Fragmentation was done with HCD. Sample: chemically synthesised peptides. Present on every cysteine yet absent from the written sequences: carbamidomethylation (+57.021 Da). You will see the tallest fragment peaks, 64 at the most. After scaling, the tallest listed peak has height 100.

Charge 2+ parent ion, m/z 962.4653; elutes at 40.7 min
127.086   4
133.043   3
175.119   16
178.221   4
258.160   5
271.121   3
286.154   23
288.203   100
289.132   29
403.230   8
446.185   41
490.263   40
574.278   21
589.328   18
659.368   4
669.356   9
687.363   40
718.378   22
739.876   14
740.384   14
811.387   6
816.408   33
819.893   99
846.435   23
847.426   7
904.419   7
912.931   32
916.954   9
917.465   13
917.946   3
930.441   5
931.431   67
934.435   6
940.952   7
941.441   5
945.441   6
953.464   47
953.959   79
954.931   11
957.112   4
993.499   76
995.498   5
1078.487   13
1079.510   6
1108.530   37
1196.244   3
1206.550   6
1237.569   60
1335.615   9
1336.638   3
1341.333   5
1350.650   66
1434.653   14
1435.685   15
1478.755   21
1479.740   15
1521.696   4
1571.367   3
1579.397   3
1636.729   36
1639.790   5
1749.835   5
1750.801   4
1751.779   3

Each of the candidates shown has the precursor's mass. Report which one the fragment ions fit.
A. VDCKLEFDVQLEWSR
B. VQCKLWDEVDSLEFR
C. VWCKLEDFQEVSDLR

Answer: C, VWCKLEDFQEVSDLR. Matched b and y ions per candidate: 3 for A, 4 for B and 28 for C.

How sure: 99%
Peak identities: 288.203 -> y2, 819.893 -> y13^2, 953.959 -> prec-NH3^2, 993.499 -> y8, 931.431 -> b7, 1350.650 -> y11, 1237.569 -> y10, 953.464 -> prec-H2O^2, 446.185 -> b3, 687.363 -> b5, 490.263 -> y4, 1108.530 -> y9, 1636.729 -> b13, 816.408 -> b6, 912.931 -> y14^2, 289.132 -> internal CK, 286.154 -> b2, 846.435 -> y7, 718.378 -> y6, 574.278 -> b4, 1478.755 -> y12, 589.328 -> y5, 175.119 -> y1, 740.384 -> y12^2 M+1, 1434.653 -> b11, 739.876 -> y12^2, 1078.487 -> b8, 1335.615 -> b10, 669.356 -> b5-H2O, 403.230 -> y3, 904.419 -> y14-NH3^2, 1206.550 -> b9, 811.387 -> y13-NH3^2, 1749.835 -> b14, 258.160 -> a2, 1521.696 -> b12, 659.368 -> a5, 133.043 -> imm. C(cam)